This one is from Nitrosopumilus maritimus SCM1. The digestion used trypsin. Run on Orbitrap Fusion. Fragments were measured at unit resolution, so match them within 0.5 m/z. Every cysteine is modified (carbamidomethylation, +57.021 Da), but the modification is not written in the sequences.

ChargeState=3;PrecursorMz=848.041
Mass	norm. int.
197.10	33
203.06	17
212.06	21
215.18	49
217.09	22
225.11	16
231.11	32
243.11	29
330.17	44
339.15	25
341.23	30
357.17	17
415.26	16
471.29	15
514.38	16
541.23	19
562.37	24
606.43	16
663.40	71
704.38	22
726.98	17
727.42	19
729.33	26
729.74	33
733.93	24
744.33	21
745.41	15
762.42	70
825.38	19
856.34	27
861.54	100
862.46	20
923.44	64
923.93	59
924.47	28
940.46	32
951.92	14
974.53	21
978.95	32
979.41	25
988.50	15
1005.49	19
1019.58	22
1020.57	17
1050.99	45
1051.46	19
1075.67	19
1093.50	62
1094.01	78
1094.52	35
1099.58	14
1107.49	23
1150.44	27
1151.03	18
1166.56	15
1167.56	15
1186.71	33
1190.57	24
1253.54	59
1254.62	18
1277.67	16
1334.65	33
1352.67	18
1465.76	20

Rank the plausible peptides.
{"EINPNEPVCHVSFYEADAYCK": 0.99}

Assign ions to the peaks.
541.23: y4+; 727.42: y6+; 856.34: y7+; 1019.58: y8+; 1166.56: y9+; 1253.54: y10+; 1352.67: y11+; 825.38: y13++; 923.44: y15++; 1093.50: y18++; 729.74: y18+++; 1150.44: y19++; 243.11: b2+; 357.17: b3+; 1190.57: b10+; 762.42: b13++; 225.11: b2-H2O+; 339.15: b3-H2O+; 215.18: a2+; 1020.57: y8+ iso1; 1254.62: y10+ iso1

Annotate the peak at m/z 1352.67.
m/z 1352.67 is assigned as y11+, that is, the last 11 residues (VSFYEADAYCK), charge 1+.